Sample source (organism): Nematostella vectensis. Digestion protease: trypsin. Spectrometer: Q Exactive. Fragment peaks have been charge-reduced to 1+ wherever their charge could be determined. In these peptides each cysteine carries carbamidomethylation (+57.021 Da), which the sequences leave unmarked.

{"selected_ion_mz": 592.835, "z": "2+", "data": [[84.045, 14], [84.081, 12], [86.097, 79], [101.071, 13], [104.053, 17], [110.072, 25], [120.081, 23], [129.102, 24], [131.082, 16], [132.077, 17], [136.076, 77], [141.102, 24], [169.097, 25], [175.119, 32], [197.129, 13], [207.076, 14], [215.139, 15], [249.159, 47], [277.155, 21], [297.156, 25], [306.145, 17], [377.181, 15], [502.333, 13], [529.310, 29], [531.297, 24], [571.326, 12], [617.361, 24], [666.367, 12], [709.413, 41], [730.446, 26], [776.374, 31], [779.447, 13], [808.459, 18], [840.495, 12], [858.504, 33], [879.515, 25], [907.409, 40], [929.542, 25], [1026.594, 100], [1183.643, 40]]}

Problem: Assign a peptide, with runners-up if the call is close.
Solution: SAPAQLDLTLR 99%

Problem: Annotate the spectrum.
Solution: 84.045 immonium Q-NH3, 86.097 immonium L/I, 101.071 immonium Q, 131.082 a2, 175.119 y1, 297.156 PAQ internal, 502.333 y4, 617.361 y5, 730.446 y6, 840.495 y7-H2O, 858.504 y7, 929.542 y8, 1026.594 y9

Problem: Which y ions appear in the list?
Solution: y1, y4, y5, y6, y7, y8 and y9.

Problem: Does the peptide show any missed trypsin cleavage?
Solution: It has none.